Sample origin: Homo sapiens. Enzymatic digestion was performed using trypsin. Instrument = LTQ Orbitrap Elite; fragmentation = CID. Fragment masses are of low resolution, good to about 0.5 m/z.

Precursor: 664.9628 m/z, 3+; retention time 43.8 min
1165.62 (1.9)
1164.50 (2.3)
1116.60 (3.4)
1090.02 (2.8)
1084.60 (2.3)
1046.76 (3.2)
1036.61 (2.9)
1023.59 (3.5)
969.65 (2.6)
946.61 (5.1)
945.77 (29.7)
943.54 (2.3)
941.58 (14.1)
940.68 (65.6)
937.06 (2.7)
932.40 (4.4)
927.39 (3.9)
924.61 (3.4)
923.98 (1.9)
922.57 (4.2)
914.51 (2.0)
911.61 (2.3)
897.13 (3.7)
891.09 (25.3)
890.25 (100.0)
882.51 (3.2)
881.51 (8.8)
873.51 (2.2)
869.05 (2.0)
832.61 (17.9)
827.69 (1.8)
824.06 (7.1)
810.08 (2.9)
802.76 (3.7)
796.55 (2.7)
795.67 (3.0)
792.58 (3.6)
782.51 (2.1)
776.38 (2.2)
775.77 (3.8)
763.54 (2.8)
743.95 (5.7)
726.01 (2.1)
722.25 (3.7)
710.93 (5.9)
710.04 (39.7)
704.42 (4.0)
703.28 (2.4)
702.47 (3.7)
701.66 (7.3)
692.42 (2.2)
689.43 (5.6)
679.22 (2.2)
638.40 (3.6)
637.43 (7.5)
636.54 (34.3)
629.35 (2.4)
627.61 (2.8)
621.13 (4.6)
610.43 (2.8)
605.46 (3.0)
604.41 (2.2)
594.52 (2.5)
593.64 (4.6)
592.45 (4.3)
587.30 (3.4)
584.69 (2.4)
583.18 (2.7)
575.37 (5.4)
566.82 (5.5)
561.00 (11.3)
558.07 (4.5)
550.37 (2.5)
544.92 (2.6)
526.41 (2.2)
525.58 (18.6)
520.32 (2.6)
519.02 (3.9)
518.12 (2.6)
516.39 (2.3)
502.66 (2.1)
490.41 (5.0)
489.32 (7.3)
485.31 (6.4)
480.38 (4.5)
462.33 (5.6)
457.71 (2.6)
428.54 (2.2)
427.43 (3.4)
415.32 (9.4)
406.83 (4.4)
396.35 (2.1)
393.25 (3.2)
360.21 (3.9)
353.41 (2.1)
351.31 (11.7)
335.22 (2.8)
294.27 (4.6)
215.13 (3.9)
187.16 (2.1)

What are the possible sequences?
ITDNMFC[+47.9847]AGYKPDEGKR (high)

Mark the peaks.
351.31,y6++
415.32,y7++
489.32,y4
525.58,y9++
561.00,y10++
575.37,b5
604.41,y5
636.54,y11++
710.04,y12++
832.61,y14++
873.51,b7
890.25,y15++
940.68,y16++
1164.50,b10
1165.62,b10 13C

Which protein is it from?
Prothrombin (F2, P00734), residues 544 to 560.

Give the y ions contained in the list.
y4, y5, y6, y7, y9, y10, y11, y12, y14, y15 and y16.